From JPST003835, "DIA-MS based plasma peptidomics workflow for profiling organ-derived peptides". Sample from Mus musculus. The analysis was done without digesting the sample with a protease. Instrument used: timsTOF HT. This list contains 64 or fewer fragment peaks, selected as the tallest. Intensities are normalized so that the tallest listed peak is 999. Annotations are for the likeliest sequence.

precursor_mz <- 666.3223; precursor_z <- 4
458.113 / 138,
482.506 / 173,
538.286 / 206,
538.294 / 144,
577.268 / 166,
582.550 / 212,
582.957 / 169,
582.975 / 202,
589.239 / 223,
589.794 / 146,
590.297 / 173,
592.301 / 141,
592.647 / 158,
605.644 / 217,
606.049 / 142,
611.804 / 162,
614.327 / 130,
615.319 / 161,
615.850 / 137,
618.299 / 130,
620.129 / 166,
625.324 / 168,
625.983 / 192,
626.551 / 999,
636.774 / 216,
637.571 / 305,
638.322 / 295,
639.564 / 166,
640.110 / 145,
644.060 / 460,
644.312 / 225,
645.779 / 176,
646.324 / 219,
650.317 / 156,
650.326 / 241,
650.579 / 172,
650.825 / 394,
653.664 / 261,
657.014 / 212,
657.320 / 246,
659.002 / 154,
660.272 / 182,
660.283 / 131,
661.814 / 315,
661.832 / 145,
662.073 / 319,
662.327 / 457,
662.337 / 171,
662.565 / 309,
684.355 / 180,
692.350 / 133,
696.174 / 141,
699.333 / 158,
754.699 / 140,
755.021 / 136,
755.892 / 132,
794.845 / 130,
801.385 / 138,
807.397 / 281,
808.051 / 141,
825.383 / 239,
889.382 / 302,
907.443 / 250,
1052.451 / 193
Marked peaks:
589.239 → y6
660.272 → y7 +A
889.382 → y9 +TQ
1052.451 → y10 +Y
645.779 → y12(2+) +HT
907.443 → y17(2+)
825.383 → y9-CH4SO
636.774 → y12-H2O(2+)
650.326 → p-CH4SO(4+)
661.814 → p-H2O(4+)
662.073 → p-NH3(4+)
650.579 → p-CH4SO(4+) 13C
650.825 → p-CH4SO(4+) 13C2
662.327 → p-NH3(4+) 13C
Potential peptides:
* DKYNAEKPKNAIHTYTQAGSHM(+15.99)AA (confidence 90%)
PTMs: oxidation on M22; Elemental formula: C114H176N34O38S; Error: -0.2 ppm; Bonds covered: 6 of 23; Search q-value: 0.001; From protein: Catalase (Cat, P24270); Residues: 498-521; Taxon: Mus musculus; Measured neutral mass: 2661.260 Da; Order not shown by the fragments: D1-K7, P8-I12, H13-T14, T16-Q17, G19-A24